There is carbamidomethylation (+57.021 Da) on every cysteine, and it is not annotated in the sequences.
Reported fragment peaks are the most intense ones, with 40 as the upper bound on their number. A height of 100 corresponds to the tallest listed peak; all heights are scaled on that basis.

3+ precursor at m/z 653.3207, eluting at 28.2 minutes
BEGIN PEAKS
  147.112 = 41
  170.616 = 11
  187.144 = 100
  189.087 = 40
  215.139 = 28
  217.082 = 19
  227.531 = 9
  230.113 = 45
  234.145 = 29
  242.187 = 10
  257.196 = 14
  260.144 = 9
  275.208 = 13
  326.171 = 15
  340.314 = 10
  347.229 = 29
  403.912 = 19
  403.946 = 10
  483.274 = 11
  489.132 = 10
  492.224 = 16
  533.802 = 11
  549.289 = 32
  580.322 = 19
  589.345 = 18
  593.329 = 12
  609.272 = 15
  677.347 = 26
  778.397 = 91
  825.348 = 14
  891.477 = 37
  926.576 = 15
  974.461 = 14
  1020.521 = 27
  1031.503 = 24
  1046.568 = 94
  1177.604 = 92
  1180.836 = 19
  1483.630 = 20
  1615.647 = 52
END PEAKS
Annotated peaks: y1 +K at 147.112; y2 +S at 234.145; y3 +I at 347.229; y5 +SD at 549.289; y6 +Q at 677.347; y7 +T at 778.397; y8 +L at 891.477; y9 +E at 1020.521; b2 +SE at 217.082; b4^2 +NK at 230.113; b7 +HND at 825.348; a2 at 189.087
Rank 1: SENKHNDIELTQSDISK (confidence 0.99)
Theoretical neutral mass: 1956.9389 Da
Cleavages seen: 11 of 16
Taxon: Schistosoma mansoni
Neutral mass: 1956.940 Da
Stretches of unproven order: S1-E2, N3-K4, H5-D7, S13-D14

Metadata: Sample source (organism): Schistosoma mansoni. Conditions of this sample: material: esophageal fragment; time: adult, 45 days after mouse infection. Enzyme used for proteolysis: trypsin.